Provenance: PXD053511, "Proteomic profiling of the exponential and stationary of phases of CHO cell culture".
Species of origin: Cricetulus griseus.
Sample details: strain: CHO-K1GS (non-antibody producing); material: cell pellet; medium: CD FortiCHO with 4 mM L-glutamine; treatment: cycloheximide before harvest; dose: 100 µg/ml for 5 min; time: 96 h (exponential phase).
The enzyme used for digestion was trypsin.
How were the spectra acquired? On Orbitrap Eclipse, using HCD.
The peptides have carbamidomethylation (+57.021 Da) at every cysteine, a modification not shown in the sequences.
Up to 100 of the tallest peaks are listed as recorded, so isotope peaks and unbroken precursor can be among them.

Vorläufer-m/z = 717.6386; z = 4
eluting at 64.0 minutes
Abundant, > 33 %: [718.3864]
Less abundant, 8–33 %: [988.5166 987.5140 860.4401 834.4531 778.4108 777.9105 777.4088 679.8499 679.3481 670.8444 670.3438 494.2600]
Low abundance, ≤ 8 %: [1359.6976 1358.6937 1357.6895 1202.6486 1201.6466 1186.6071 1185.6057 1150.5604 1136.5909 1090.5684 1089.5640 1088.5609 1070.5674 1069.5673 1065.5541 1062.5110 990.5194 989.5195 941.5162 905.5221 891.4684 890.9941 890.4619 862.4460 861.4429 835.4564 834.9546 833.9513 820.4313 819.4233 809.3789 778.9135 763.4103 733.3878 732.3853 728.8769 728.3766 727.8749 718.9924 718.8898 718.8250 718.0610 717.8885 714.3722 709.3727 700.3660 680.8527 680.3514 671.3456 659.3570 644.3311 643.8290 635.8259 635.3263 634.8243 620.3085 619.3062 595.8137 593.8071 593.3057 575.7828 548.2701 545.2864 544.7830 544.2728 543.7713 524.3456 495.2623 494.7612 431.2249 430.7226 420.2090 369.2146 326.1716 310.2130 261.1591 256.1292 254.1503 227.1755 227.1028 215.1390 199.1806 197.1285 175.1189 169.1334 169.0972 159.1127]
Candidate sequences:
- SVAHHTVQPEVTAPVLITPASIAQSGEK (confidence 99%)
Modified residues: none
Elemental formula: C126H207N35O41
Monoisotopic mass: 2866.5189 Da
Mass error: +2.2 ppm
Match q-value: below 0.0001
Neutral mass: 2866.525 Da
Fragment annotation:
y10	987.5140
y10 isotope	988.5166
b15++ isotope	777.9105
b13-H2O++ isotope	670.8444
b13++ isotope	679.8499
b13-H2O++	670.3438
b16++ isotope	834.4531
y10++	494.2600
b15++	777.4088
b8	860.4401
b15++ 2nd isotope	778.4108
b13++	679.3481
b12-H2O++ isotope	635.3263
y10++ isotope	494.7612
y11	1088.5609
y10 2nd isotope	989.5195
b8 isotope	861.4429
y8	819.4233
y11 isotope	1089.5640
y6	619.3062
b13-H2O++ 2nd isotope	671.3456
b12-H2O++	634.8243
b16++	833.9513
b16++ 2nd isotope	834.9546
b13 isotope	1358.6937
b7	732.3853
b13++ 2nd isotope	680.3514
int. PVL	310.2130
b14++ isotope	728.3766
y9	890.4619
b13	1357.6895
y8 isotope	820.4313
y11++	544.7830
b8++	430.7226
b12++ isotope	644.3311
b14++	727.8749
int. PV	197.1285
int. PV-CO	169.1334
y9 isotope	891.4684
y10++ 2nd isotope	495.2623
b8++ isotope	431.2249
b2-H2O	169.0972
b12-H2O++ 2nd isotope	635.8259
b13 2nd isotope	1359.6976
b11++ isotope	593.8071
b10++	543.7713
y11++ isotope	545.2864
b11++	593.3057
int. PE	227.1028
b15++ 3rd isotope	778.9135
y11 2nd isotope	1090.5684
b12++	643.8290
int. IT	215.1390
y6 isotope	620.3085
y5	548.2701
b7-H2O	714.3722
y12	1201.6466
b7 isotope	733.3878
b14++ 2nd isotope	728.8769
b16++ 3rd isotope	835.4564
b13++ 3rd isotope	680.8527
y10 3rd isotope	990.5194
int. PAS	256.1292
int. PEV	326.1716
b11	1185.6057
y12 isotope	1202.6486
a2	159.1127
int. PVLIT	524.3456
b11 isotope	1186.6071
y4	420.2090
int. LI-CO	199.1806
int. VTAP	369.2146
int. LI	227.1755
b8 2nd isotope	862.4460